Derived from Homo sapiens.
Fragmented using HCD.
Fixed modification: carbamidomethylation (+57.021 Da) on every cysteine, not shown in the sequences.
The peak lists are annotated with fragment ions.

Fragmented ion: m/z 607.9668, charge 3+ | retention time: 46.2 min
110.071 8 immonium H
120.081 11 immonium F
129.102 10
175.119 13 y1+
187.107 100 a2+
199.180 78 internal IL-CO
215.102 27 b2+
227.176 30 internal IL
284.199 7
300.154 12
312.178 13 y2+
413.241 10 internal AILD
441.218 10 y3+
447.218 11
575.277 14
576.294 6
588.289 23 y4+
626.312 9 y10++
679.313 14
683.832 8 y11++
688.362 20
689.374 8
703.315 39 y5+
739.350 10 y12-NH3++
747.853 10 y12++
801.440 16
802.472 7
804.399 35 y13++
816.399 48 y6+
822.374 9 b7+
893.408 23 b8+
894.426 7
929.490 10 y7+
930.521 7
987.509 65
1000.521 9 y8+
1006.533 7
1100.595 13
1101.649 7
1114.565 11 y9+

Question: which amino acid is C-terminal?
That is arginine (R).

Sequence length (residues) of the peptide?
Peptide length = 15 residues.

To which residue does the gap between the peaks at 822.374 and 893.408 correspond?
Difference 71.034, in line with alanine (A) (residue mass 71.037).

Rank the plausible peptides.
DVLQDHNAILDFEHR, secure, 99%

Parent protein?
Retroviral-like aspartic protease 1 (ASPRV1, Q53RT3), residues 287 to 301.

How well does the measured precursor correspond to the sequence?
The deviation from the calculated m/z of 607.9675 is -1.1 ppm.

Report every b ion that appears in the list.
b2, b7 and b8.